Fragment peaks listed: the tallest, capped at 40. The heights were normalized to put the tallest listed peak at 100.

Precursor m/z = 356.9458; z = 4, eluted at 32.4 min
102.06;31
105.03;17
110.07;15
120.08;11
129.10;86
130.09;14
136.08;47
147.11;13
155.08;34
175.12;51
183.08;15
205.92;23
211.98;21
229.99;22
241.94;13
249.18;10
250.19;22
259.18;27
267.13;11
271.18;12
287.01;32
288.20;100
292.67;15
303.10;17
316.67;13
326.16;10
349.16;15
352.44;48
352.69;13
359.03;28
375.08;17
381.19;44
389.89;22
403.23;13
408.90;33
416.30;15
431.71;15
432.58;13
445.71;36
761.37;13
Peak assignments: 288.20 [y2], 175.12 [y1], 352.44 [parent-H2O^4+], 381.19 [b7-H2O^2+], 445.71 [b8-H2O^2+], 408.90 [y10^3+], 102.06 [a1], 259.18 [y4^2+], 389.89 [y9^3+], 110.07 [imm. H], 183.08 [b2-H2O], 416.30 [y3], 292.67 [y9^4+], 432.58 [y11^3+], 316.67 [b6-H2O^2+], 761.37 [b7-H2O], 352.69 [parent-H2O^4+ isotope], 271.18 [y2-NH3], 267.13 [b5-H2O^2+]
Suggested sequence: EAGHRVEETKLR
Posterior probability: 0.99
Next best: none in contention
Modified residues: none
Elemental formula: C59H101N21O20
Precursor mass error: +0.6 ppm
Bonds covered: 7 of 11
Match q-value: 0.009
Precursor neutral mass: 1423.754 Da
Stretches of unproven order: H4-E8

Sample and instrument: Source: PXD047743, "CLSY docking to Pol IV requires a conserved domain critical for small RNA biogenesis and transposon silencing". The origin of the sample is Arabidopsis thaliana. Immunoprecipitation and mass spectrometry of Pol IV complexes from Arabidopsis flowers. NRPD1-3xFLAG variants (wild type, CYC to AAA, YPMF to AAAA) were expressed in nrpd1-3 mutants to test association with CLSY proteins. Non-transgenic wild type controls were used for CLSY IPs. Recorded for this sample: material: flowers, immunoprecipitated. Protein cleavage by trypsin. The peptides were measured on Q Exactive.